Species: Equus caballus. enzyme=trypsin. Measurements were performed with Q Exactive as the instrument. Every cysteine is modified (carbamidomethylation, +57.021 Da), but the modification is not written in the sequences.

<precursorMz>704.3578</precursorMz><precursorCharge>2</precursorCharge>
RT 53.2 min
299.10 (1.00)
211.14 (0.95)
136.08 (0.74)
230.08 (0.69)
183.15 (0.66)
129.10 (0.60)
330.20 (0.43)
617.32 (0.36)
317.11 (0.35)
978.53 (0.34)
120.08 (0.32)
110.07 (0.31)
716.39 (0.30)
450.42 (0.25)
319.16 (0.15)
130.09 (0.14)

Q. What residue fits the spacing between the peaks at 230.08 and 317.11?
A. gap=87.03; residue=serine (S); residue mass=87.03

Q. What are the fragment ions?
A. 319.16 [y3], 617.32 [y6], 716.39 [y7], 978.53 [y9], 230.08 [b2], 317.11 [b3], 129.10 [y1-H2O], 130.09 [y1-NH3], 299.10 [b3-H2O], 136.08 [imm. Y]

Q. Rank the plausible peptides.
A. DNSIYVVANIGDK
Certainty: very strong, 99%

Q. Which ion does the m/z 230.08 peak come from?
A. That peak, m/z 230.08, is b2: the first 2 residues (DN), charge 1+.